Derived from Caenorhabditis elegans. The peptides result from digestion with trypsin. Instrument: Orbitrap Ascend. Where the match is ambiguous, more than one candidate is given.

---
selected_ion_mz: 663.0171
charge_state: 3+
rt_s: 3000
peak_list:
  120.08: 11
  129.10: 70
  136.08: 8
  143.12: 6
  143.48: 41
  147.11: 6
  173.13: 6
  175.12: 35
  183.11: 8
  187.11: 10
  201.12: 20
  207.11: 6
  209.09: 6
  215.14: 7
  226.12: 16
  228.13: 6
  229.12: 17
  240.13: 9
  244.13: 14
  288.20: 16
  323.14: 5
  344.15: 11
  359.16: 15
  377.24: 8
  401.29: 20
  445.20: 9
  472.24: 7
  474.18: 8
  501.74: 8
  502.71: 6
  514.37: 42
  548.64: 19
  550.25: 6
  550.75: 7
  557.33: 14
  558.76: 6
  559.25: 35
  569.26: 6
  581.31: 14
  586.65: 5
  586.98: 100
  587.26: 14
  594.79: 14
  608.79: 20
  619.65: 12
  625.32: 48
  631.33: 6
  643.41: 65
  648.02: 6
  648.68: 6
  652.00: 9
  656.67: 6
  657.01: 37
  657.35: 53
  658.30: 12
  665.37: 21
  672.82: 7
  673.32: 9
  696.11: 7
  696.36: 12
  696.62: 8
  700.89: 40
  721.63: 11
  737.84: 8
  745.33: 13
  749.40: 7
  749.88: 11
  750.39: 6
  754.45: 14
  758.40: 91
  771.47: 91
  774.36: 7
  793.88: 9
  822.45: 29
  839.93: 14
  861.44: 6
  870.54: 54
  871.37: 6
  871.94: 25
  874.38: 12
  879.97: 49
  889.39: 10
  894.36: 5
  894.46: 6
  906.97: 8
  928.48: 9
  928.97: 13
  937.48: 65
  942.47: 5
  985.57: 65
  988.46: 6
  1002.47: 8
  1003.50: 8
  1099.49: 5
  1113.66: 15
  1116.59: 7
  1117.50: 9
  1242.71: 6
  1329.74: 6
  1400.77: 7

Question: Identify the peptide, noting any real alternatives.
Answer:
1. IDDKDASQ[+0.9840]KDVQELLLR | 99%

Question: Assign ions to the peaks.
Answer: 175.12: y1; 201.12: a2; 228.13: int. VQ; 229.12: b2; 244.13: int. DK; 288.20: y2; 344.15: b3; 359.16: int. DDK; 377.24: y6-H2O²⁺; 401.29: y3; 472.24: b4; 474.18: int. DDKD; 501.74: b9²⁺; 514.37: y4; 548.64: y14³⁺; 550.25: b10-H2O²⁺; 550.75: b10-H2O²⁺ iso1; 557.33: y9²⁺; 559.25: b10²⁺; 569.26: b5-H2O; 586.98: y15³⁺; 587.26: b5; 608.79: b11²⁺; 625.32: y16³⁺; 643.41: y5; 657.01: precursor-H2O³⁺; 657.35: precursor-NH3³⁺; 658.30: b6; 665.37: y11²⁺; 672.82: b12²⁺; 673.32: b12²⁺ iso1; 700.89: y12²⁺; 745.33: b7; 749.40: y13-H2O²⁺; 754.45: y6-NH3; 758.40: y13²⁺; 771.47: y6; 793.88: b14²⁺; 822.45: y14²⁺; 870.54: y7; 874.38: b8; 879.97: y15²⁺; 906.97: b16²⁺; 928.48: y16-H2O²⁺; 928.97: y16-NH3²⁺; 937.48: y16²⁺; 985.57: y8; 1002.47: b9; 1099.49: b10-H2O; 1113.66: y9; 1117.50: b10; 1242.71: y10; 1329.74: y11; 1400.77: y12